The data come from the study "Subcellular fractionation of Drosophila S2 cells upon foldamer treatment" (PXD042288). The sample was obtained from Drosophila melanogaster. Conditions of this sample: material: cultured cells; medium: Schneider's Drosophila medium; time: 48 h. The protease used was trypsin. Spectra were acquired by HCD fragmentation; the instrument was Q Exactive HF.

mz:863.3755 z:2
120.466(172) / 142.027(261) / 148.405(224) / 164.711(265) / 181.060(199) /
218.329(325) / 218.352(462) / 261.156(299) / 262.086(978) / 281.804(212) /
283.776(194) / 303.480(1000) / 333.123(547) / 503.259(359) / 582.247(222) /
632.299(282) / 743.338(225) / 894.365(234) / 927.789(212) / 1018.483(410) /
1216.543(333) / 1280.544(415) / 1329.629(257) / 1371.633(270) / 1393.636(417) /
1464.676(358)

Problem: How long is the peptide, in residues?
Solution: Residues: 15.

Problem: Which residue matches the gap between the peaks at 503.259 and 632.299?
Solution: Difference 129.040, in line with glutamate (E) (residue mass 129.043).

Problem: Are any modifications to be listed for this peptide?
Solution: Yes. Reportable: oxidation on M2 and oxidation on M6.

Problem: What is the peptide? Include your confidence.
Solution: NM[Oxidation]ALDM[Oxidation]GSELENQNK
How sure: very high, 99%
Alternatives: none found

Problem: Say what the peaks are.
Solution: 261.156 (y2), 262.086 (b2), 333.123 (b3), 503.259 (y4), 632.299 (y5), 1018.483 (y9), 1216.543 (y11-CH4SO), 1280.544 (y11), 1329.629 (y12-CH4SO), 1393.636 (y12), 1464.676 (y13)

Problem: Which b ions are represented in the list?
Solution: b2 and b3.

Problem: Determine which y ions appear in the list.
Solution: y2, y4, y5, y9, y11, y12 and y13.